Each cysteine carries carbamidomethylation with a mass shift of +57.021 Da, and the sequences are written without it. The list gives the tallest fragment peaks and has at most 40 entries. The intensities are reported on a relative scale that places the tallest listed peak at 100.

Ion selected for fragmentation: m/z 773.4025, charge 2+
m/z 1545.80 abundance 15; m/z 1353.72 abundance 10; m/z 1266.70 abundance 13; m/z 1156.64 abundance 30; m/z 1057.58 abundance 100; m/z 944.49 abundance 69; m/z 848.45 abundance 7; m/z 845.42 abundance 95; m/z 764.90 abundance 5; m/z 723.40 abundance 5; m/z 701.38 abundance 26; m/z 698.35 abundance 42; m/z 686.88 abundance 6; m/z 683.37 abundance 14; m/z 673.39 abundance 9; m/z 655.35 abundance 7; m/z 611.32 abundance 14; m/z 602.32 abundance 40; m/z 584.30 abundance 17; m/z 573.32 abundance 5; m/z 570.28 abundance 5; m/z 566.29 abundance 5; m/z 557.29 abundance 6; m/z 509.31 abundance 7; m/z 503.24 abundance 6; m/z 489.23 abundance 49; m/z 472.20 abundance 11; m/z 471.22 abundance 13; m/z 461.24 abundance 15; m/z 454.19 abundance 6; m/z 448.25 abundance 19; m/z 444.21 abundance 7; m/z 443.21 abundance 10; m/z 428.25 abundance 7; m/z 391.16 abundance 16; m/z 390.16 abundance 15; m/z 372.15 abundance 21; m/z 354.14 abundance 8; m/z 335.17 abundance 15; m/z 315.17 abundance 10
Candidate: SSSQVLVFSYIGMK
Estimated confidence: 0.99
Chemical formula: C70H112N16O21S | Calculated mass: 1544.7909 Da | Backbone bonds with an ion: 8 of 13 | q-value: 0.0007 | Measured neutral mass: 1544.790 Da
Peak assignments:
m/z 1545.80 abundance 15 ion prec; m/z 1353.72 abundance 10 ion y_12-H2O; m/z 1266.70 abundance 13 ion y_11-H2O; m/z 1156.64 abundance 30 ion y_10; m/z 1057.58 abundance 100 ion y_9; m/z 944.49 abundance 69 ion y_8; m/z 848.45 abundance 7 ion b_8; m/z 845.42 abundance 95 ion y_7; m/z 764.90 abundance 5 ion none; m/z 723.40 abundance 5 ion none; m/z 701.38 abundance 26 ion b_7; m/z 698.35 abundance 42 ion y_6; m/z 686.88 abundance 6 ion none; m/z 683.37 abundance 14 ion b_7-H2O; m/z 673.39 abundance 9 ion a_7; m/z 655.35 abundance 7 ion none; m/z 611.32 abundance 14 ion y_5; m/z 602.32 abundance 40 ion b_6; m/z 584.30 abundance 17 ion b_6-H2O; m/z 573.32 abundance 5 ion none; m/z 570.28 abundance 5 ion none; m/z 566.29 abundance 5 ion none; m/z 557.29 abundance 6 ion none; m/z 509.31 abundance 7 ion none; m/z 503.24 abundance 6 ion none; m/z 489.23 abundance 49 ion b_5; m/z 472.20 abundance 11 ion b_5-NH3; m/z 471.22 abundance 13 ion b_5-H2O; m/z 461.24 abundance 15 ion a_5; m/z 454.19 abundance 6 ion none; m/z 448.25 abundance 19 ion y_4; m/z 444.21 abundance 7 ion none; m/z 443.21 abundance 10 ion none; m/z 428.25 abundance 7 ion SQVL internal; m/z 391.16 abundance 16 ion none; m/z 390.16 abundance 15 ion b_4; m/z 372.15 abundance 21 ion b_4-H2O; m/z 354.14 abundance 8 ion none; m/z 335.17 abundance 15 ion y_3; m/z 315.17 abundance 10 ion SQV internal

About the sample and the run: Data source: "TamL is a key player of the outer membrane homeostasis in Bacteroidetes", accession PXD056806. The biological source of the sample is Flavobacterium johnsoniae. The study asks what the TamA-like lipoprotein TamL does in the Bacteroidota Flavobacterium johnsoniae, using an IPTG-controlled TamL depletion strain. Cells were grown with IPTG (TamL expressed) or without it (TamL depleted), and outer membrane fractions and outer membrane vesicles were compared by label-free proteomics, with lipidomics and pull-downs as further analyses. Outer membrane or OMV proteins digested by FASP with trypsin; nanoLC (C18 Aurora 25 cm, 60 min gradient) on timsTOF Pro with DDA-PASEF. The sample: medium: CYE medium. Digested with trypsin. Instrument | timsTOF Pro.